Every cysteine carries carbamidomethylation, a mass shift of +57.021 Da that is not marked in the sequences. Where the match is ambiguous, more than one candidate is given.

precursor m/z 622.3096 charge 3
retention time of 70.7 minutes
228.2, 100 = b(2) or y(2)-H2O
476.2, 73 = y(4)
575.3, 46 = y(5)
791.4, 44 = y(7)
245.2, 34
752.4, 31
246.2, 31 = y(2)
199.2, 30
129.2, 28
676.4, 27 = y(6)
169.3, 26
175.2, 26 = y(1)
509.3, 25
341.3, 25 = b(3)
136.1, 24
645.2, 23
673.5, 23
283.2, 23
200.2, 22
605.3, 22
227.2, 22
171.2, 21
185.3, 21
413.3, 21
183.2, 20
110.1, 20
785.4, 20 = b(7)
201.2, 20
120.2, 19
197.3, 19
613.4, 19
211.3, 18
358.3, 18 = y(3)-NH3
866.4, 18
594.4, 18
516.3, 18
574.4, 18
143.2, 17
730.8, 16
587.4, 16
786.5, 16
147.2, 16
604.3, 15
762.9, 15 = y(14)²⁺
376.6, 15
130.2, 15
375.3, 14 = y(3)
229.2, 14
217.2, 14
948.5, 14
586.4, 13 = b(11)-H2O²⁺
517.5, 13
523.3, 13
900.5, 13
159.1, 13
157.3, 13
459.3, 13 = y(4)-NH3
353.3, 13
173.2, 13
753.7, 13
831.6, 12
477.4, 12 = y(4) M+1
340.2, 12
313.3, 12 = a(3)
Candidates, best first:
  LNIPM[Oxidation]LSAAM[Oxidation]DTVTEAR - very high
Precursor mass error: -0.0 ppm
Bonds covered: 9 of 16
Order not shown by the fragments: L1-I3, P4-S7, A8-M10

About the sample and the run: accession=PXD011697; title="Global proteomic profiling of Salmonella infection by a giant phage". The sample was prepared from Salmonella phage SPN3US. Conditions of this sample: material: cells; medium: M9CA medium with glucose. Digestion protease: trypsin. The instrument used was Orbitrap Fusion Lumos. MS2 resolution: low (0.5 m/z tolerance).